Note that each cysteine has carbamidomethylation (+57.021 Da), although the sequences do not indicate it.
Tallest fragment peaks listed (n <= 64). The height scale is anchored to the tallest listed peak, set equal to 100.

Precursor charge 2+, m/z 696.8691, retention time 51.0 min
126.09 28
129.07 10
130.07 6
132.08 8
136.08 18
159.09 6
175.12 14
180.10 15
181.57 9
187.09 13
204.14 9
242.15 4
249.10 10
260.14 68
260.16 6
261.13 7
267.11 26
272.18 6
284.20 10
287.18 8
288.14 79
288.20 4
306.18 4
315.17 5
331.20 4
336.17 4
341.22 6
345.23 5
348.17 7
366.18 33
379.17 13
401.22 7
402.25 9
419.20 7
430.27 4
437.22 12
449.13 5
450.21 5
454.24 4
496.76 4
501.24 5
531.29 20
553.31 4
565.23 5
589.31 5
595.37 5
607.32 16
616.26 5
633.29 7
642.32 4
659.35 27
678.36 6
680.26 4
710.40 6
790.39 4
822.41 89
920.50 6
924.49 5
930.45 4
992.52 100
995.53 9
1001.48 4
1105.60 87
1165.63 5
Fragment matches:
175.12  y1 +R
288.20  y2 +L
402.25  y3 +N
531.29  y4 +E
659.35  y5 +Q
822.41  y6 +Y
992.52  y7 +K(ac)
496.76  y7²⁺
1105.60  y8 +I
553.31  y8²⁺
288.14  b2 +TW
401.22  b3 +I
642.32  y5-NH3
260.14  a2
284.20  int. IK(ac)
126.09  imm K(ac)-NH3
136.08  imm Y
159.09  imm W
Ranked matches:
#1 TWIK(ac)YQENLR [99%]
Formula: C64H97N17O18; Calculated monoisotopic mass: 1391.7197 Da; Precursor mass error: +2.8 ppm; Bond coverage: 8 of 9; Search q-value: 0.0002; Source protein: Cell wall assembly regulator SMI1 (SMI1, P32566); Organism: Saccharomyces cerevisiae; Neutral mass: 1391.724 Da; Residues whose order the peaks leave open: T1-W2

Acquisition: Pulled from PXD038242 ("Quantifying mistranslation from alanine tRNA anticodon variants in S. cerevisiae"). Species sampled: Saccharomyces cerevisiae. Sample details: material: cells; medium: medium lacking leucine and uracil. Enzymatic digestion was performed using trypsin. Spectra from Orbitrap Eclipse, fragmentation method HCD.